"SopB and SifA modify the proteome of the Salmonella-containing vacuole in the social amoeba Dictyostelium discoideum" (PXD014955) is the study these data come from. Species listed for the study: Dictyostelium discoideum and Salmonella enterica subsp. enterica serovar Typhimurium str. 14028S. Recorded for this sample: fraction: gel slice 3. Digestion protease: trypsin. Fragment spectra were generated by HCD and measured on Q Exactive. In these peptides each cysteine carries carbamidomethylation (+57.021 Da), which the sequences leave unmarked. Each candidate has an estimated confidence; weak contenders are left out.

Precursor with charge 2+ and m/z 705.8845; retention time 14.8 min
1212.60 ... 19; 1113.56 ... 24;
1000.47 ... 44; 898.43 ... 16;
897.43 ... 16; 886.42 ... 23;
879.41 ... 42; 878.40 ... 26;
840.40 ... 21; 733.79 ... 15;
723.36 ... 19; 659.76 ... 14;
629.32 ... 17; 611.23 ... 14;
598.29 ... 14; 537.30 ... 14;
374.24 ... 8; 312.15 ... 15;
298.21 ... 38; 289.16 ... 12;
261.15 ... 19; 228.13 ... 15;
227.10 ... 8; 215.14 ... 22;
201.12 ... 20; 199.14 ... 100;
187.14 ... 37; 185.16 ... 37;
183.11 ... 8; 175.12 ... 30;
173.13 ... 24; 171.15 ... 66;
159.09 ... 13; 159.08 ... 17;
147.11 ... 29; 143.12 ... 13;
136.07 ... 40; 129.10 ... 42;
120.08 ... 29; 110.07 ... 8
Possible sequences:
#1 VVVINYGEYINK | 0.99
PTMs: none
Elemental formula: C66H103N15O19
Intensity explained: 50%
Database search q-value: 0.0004
Species: Dictyostelium discoideum
Precursor neutral mass: 1409.754 Da
Stretches of unproven order: G7-E8
Peak identities: y1 at 147.11, y2 at 261.15, y3 at 374.24, y4 at 537.30, y6 at 723.36, y7 at 886.42, y8 at 1000.47, y9 at 1113.56, y10 at 1212.60, b2 at 199.14, b3 at 298.21, y1-H2O at 129.10, a2 at 171.15, int(IN) at 228.13, imm(Y) at 136.07